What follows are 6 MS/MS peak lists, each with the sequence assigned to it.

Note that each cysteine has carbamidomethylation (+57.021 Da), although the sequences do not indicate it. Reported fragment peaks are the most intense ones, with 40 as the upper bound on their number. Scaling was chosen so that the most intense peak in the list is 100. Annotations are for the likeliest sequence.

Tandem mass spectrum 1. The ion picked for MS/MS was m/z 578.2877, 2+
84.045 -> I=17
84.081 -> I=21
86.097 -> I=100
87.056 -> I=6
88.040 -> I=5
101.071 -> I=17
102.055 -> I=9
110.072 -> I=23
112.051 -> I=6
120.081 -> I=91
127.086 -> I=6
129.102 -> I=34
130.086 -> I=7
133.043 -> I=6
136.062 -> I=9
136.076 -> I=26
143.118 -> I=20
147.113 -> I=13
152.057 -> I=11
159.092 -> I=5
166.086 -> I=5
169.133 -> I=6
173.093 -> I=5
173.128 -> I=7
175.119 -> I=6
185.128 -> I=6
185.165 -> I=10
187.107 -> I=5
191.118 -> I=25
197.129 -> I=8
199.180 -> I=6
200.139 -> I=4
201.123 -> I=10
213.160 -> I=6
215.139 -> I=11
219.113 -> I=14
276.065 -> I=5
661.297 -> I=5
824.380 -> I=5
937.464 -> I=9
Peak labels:
y1 147.11
y7 824.38
y8 937.46
b2 219.11
y1-H2O 129.10
y1-NH3 130.09
a2 191.12
imm E-H2O 84.05
imm K-NH3 84.08
imm L/I 86.10
imm N 87.06
imm E 102.06
imm F 120.08
Sequences that fit:
#1 AFLEEGFTNK | 90%

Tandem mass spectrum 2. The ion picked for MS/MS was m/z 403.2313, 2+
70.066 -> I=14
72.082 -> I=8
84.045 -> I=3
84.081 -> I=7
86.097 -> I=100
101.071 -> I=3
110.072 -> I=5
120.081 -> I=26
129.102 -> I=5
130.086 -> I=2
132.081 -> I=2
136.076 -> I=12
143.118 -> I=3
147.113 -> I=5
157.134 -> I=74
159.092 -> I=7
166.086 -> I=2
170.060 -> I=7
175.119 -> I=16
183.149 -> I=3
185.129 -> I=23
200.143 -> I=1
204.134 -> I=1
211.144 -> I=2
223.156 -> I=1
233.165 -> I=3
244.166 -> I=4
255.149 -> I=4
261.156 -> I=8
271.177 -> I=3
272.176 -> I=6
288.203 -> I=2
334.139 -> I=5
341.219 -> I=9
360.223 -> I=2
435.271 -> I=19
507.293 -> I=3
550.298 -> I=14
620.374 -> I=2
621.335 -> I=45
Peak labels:
y1 175.12
y2 288.20
y3 435.27
y4 550.30
y5 621.34
b2 185.13
y2-NH3 271.18
a2 157.13
int ADF 334.14
imm L/I 86.10
imm F 120.08
Sequences that fit:
#1 ALADFIR | 90%

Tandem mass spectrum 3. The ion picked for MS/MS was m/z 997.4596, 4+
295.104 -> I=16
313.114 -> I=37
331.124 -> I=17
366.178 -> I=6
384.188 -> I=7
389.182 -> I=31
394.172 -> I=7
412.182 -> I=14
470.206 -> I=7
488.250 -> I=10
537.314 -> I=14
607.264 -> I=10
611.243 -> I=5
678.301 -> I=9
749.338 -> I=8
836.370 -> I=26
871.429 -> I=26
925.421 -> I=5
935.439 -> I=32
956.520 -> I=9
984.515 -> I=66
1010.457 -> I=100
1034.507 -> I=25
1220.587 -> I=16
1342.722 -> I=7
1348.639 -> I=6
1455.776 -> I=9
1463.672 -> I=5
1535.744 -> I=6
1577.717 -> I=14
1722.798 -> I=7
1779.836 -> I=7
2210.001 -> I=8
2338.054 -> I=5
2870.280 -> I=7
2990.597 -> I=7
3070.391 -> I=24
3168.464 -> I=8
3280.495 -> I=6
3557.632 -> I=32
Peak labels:
y3 470.21
y4 607.26
y5 678.30
y6 749.34
y7 836.37
y8 935.44
y9 1034.51
y10 1220.59
y11 1348.64
y12 1463.67
y13 1577.72
y25 2870.28
y27 3070.39
y31 3557.63
b3 331.12
y29-NH3 3280.50
b3-H2O 313.11
b4-H2O 412.18
int PYQ 389.18
int VPYQ 488.25
Sequences that fit:
#1 ENSVPYQVSLNSGYHFCGGSLINDQWVVSAAHCYK | 90%

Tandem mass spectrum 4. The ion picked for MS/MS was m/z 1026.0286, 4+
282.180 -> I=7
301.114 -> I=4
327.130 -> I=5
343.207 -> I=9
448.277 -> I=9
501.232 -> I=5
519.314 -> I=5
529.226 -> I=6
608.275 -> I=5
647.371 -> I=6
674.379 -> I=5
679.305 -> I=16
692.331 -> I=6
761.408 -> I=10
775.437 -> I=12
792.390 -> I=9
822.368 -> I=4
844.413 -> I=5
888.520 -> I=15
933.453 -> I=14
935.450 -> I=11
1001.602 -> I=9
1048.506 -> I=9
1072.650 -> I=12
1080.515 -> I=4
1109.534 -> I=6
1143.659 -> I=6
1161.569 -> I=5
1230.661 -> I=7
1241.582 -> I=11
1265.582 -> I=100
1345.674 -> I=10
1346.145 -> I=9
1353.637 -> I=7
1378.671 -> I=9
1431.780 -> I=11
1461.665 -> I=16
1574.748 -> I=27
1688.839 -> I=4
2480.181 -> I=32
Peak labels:
y4 448.28
y5 519.31
y6 647.37
y7 775.44
y8 888.52
y9 1001.60
y10 1072.65
y11 1143.66
y14 1431.78
b14 1461.67
b15 1574.75
b16++ 844.41
int EGN 301.11
int QKDE 501.23
Sequences that fit:
#1 TGVACSVSQAQKDELILEGNDIELVSNSAALIQQATTVK | 90%

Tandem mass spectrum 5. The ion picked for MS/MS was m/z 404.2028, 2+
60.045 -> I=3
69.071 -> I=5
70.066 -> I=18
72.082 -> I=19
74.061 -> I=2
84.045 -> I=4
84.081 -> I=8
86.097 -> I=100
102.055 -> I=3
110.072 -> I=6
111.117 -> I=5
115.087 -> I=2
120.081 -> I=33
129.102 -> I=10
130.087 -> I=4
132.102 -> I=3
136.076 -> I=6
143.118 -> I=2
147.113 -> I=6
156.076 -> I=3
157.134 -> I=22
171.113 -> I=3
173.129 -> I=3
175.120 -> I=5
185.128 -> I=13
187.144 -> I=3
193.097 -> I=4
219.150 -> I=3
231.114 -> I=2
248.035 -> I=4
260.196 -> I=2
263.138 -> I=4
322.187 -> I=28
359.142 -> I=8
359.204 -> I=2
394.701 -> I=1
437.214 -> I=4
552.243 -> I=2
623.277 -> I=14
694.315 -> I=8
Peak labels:
y1 175.12
y2 322.19
y3 437.21
y4 552.24
y5 623.28
y6 694.32
b2 185.13
a2 157.13
imm L/I 86.10
imm F 120.08
Sequences that fit:
#1 LAADDFR | 95%

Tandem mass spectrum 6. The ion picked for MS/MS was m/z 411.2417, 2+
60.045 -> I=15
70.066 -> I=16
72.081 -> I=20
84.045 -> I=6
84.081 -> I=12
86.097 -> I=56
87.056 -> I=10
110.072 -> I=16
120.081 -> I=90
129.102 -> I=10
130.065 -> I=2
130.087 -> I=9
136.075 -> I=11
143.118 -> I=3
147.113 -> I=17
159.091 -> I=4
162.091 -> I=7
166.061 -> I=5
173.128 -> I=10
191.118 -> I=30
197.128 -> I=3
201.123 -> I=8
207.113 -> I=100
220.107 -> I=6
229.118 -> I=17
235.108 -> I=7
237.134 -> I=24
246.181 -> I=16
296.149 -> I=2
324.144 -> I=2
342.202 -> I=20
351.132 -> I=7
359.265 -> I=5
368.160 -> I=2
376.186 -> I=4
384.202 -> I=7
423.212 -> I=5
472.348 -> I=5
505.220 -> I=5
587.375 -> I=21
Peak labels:
y1 147.11
y2 246.18
y3 359.27
y4 472.35
y5 587.38
b2 235.11
y1-H2O 129.10
y1-NH3 130.09
a1 60.05
a2 207.11
int DL-CO 201.12
int DL 229.12
int DLL 342.20
int FDL 376.19
imm V 72.08
imm K-NH3 84.08
imm L/I 86.10
imm F 120.08
Sequences that fit:
#1 SFDLLVK | 90%

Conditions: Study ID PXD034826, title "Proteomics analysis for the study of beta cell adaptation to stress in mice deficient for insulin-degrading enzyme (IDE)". The analysed material came from Mus musculus. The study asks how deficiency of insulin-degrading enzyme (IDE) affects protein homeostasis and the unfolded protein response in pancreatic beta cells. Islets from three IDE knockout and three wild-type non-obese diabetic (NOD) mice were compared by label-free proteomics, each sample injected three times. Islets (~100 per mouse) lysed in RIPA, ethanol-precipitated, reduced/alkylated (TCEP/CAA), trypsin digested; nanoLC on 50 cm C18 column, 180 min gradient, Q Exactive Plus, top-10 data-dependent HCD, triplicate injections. Proteins were cut into peptides with trypsin. Fragment peaks have been charge-reduced to 1+ wherever their charge could be determined.